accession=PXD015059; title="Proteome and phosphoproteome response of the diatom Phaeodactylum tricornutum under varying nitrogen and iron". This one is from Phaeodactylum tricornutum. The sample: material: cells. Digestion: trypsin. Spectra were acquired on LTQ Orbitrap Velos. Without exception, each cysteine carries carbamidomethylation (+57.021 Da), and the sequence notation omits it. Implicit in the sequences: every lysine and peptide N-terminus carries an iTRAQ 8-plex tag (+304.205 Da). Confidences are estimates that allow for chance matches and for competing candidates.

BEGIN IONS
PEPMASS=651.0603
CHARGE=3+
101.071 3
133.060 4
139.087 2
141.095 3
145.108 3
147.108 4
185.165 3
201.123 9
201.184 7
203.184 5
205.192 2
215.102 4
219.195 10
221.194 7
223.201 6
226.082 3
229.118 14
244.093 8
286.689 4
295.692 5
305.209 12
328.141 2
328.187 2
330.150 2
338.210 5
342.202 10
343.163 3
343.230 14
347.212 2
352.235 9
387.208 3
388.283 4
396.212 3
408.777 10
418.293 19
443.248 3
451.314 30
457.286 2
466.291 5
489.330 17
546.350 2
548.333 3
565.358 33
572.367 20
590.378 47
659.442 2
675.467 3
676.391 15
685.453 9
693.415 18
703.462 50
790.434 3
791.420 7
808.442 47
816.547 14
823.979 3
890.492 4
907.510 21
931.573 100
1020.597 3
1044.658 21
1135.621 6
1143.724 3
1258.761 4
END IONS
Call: LATIIDIVDQNK, 99%
Mods: only the fixed ones | Formula: C73[13C]14H151N21[15N]2O26 | Calculated mass: 1950.1611 Da | Error: -1.0 ppm | Matched intensity: 81% | Backbone bonds with an ion: 11 of 11 | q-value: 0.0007 | Taxon: Phaeodactylum tricornutum
Fragment assignments:
101.071 imm(Q)
201.123 int(ID-CO)
215.102 int(VD)
229.118 int(ID)
244.093 int(DQ)
305.209 intact tag
328.187 int(DIV)
342.202 int(IID)
347.212 y3++
396.212 y4-NH3++
418.293 b1
443.248 int(TIID)
451.314 y1
489.330 b2
548.333 y2-NH3
565.358 y2
572.367 b3-H2O
590.378 b3
675.467 a4
676.391 y3-NH3
685.453 b4-H2O
693.415 y3
703.462 b4
790.434 y4-H2O
791.420 y4-NH3
808.442 y4
816.547 b5
890.492 y5-NH3
907.510 y5
931.573 b6
1020.597 y6
1044.658 b7
1135.621 y7
1143.724 b8
1258.761 b9